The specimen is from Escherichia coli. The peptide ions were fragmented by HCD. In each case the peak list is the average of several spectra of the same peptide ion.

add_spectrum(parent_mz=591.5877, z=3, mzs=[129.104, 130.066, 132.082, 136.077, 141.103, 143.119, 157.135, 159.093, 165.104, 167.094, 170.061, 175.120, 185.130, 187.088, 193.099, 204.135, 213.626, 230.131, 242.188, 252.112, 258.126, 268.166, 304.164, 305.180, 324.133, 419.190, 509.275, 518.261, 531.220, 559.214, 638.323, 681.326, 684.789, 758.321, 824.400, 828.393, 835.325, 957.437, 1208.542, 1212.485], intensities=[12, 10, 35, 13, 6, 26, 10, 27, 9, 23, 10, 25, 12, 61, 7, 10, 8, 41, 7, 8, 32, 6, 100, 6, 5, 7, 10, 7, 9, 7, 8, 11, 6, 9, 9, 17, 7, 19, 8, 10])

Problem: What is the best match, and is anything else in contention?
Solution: AWFC[Carbamidomethyl]GH[Carbamidomethyl]EFYVDER
Estimated probability: 98%

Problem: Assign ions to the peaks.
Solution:
- y2+, 304.164
- a2+, 230.131
- b2+, 258.126
- W immonium, 159.093
- y1+, 175.120
- y7+, 957.437
- y6+, 828.393
- Y immonium, 136.077
- y5+, 681.326
- y11++, 758.321
- y9+, 1208.542
- int. GH[Carbamidomethyl], 252.112
- int. FC[Carbamidomethyl]GH[Carbamidomethyl], 559.214
- y4+, 518.261
- y3+, 419.190
- y10++, 684.789
- int. H[Carbamidomethyl]E, 324.133

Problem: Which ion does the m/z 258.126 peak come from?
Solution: m/z 258.126 is assigned as b2+, that is, the first 2 residues (AW), charge 1+.